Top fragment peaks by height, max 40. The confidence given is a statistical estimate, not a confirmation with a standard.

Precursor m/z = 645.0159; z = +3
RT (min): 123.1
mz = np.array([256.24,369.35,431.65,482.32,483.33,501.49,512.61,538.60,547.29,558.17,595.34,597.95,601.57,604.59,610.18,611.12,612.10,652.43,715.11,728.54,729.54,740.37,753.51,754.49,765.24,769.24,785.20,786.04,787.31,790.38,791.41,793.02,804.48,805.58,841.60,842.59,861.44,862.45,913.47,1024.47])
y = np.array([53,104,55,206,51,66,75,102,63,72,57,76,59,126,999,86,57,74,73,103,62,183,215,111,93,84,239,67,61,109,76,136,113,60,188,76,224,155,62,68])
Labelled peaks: 728.54 b14^2, 785.20 b15^2, 790.38 b8, 841.60 b16^2, 861.44 b9, 862.45 b9+i, 1024.47 b10
Candidate: VGLTNYAAAYC[Carbamidomethyl]TGLLLAR[Label:13C(6)] (prob. 55%) / other (prob. 45%)
Measured neutral mass: 1932.026 Da

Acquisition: Derived from Homo sapiens. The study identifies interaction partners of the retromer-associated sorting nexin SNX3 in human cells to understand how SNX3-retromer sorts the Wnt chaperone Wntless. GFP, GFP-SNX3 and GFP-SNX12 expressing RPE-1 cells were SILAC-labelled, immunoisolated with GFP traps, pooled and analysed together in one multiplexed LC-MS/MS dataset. The sample: strain: RPE-1; material: cell lysate; extract: GFP nanotrap immunoprecipitation; silac channels: GFP (light), GFP-SNX3 (medium), GFP-SNX12 (heavy). The digesting enzyme was trypsin. Instrument: LTQ Orbitrap Velos; fragmentation: CID. Fragment m/z values are accurate only to about 0.5.